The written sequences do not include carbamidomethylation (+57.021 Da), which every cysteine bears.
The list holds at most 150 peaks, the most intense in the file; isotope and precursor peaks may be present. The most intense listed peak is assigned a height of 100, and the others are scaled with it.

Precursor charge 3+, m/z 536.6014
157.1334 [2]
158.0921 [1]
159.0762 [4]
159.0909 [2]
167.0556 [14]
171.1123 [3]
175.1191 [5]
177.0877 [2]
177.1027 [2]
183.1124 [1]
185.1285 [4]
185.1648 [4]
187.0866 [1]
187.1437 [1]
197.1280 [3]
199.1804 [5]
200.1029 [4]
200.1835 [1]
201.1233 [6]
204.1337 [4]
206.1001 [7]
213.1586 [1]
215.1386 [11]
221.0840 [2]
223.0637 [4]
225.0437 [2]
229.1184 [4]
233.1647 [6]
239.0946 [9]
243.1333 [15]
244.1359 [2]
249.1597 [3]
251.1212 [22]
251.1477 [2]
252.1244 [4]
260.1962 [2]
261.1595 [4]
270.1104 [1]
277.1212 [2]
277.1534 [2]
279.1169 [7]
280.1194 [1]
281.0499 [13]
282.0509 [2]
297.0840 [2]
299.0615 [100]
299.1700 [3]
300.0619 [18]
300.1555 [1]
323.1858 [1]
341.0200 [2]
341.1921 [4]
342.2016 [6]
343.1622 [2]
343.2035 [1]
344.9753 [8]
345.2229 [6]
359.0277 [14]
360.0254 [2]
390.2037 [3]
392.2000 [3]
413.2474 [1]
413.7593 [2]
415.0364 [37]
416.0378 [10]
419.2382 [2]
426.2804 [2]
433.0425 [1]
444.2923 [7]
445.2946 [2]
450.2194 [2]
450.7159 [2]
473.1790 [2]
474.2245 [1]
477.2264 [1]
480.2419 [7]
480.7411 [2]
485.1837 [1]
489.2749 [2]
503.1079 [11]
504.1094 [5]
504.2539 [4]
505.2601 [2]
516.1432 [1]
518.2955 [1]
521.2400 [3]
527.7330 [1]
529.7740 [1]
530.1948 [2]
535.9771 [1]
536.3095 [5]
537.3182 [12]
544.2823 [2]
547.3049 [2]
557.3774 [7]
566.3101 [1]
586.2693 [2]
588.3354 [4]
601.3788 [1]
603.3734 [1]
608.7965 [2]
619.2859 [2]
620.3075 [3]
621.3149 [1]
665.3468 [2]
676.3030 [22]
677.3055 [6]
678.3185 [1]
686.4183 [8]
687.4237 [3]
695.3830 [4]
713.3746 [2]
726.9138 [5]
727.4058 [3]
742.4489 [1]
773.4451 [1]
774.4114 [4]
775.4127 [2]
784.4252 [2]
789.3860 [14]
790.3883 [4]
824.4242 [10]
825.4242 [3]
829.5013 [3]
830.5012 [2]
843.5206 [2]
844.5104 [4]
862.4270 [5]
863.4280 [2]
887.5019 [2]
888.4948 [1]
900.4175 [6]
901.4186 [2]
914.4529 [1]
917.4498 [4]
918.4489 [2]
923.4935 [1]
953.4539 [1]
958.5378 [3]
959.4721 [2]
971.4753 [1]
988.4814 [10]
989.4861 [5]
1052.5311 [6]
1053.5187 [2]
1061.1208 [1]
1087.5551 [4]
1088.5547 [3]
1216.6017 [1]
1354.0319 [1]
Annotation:
mz,ion
204.1337,y2
341.1921,y3
504.2539,y4
619.2859,y5
676.3030,y6
789.3860,y7
917.4498,y8
988.4814,y9
1087.5551,y10
544.2823,y10^2
1216.6017,y11
608.7965,y11^2
665.3468,y12^2
279.1169,b2
392.2000,b3
521.2400,b4
620.3075,b5
900.4175,y8-17
450.2194,y8-18^2
971.4753,y9-17
251.1212,a2
299.1700,internal VAQ
300.1555,internal EVA
342.2016,internal LEV
390.2037,internal FLE
473.1790,internal GDYH
252.1244,a2+i
280.1194,b2+i
343.2035,internal LEV+i
505.2601,y4+i
621.3149,b5+i
677.3055,y6+i
790.3883,y7+i
901.4186,y8-17+i
918.4489,y8+i
989.4861,y9+i
1088.5547,y10+i
Leading candidate: MFLEVAQLGDYHGK
Certainty: 99%
Other contenders: none
Monoisotopic mass: 1606.7814 Da; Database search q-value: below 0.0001; Protein: 2-C-methyl-D-erythritol 4-phosphate cytidylyltransferase (ispD, O67343); Residues: 101-114

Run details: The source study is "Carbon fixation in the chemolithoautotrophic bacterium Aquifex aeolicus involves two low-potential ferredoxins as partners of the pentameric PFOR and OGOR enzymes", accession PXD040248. The sample was taken from Aquifex aeolicus. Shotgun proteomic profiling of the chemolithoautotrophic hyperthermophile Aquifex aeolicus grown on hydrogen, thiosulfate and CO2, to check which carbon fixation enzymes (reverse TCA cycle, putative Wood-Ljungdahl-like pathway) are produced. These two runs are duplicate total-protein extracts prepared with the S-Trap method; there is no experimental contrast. Sample details: strain: VF5; material: cells; medium: SME mineral medium with thiosulfate under H2/CO2; time: late exponential phase; extract: total protein extract (5% SDS), S-Trap digestion. The protein sample was treated with trypsin for digestion. The mass spectrometer used was Q Exactive, with HCD as the fragmentation method.